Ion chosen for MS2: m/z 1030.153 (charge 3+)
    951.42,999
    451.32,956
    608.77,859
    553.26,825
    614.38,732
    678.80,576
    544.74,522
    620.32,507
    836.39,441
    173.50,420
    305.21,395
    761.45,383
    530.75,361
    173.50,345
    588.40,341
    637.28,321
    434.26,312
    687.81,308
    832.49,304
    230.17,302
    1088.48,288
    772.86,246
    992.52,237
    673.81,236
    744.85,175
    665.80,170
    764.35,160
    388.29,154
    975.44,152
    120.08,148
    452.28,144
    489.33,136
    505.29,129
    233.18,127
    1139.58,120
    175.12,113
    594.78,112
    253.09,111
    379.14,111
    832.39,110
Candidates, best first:
1. (+304.21)-EADTDDHQGTLGFEEFC(+57.02)AFYK(+304.21) (confidence 0.99)
Mods: a TMTpro tag on the N-terminus, carbamidomethylation on C17 and a TMTpro tag on K21
Chemical formula: C125[13C]14H200N28[15N]4O45S
Matched intensity: 70%
Bond coverage: 16 of 20
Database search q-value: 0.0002
Protein match: Phosphoinositide phospholipase C (Plch2, A0A8I6GLE1)
Organism: Rattus norvegicus
Observed mass: 3087.437 Da
Ion assignments: 120.08 [Imm-F]; 253.09 [internal DH]; 305.21 [tag ion]; 379.14 [internal FC(+57.02)A]; 434.26 [b1]; 451.32 [y1]; 505.29 [b2]; 544.74 [b7^2]; 608.77 [b8^2]; 614.38 [y2]; 620.32 [b3]; 637.28 [b9^2]; 678.80 [b10-18^2]; 687.81 [b10^2]; 761.45 [y3]; 764.35 [b12-17^2]; 772.86 [b12^2]; 832.49 [y4]; 836.39 [b5]; 951.42 [b6]; 975.44 [b15^2]; 992.52 [y5]; 1088.48 [b7]; 1139.58 [y6]

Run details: Origin (species): Rattus norvegicus. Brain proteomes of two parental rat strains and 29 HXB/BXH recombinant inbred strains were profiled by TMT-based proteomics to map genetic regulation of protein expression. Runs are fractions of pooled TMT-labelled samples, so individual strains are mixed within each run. Recorded for this sample: material: whole brain. The protein sample was treated with trypsin for digestion. Acquisition details: instrument Orbitrap Fusion, fragmentation HCD.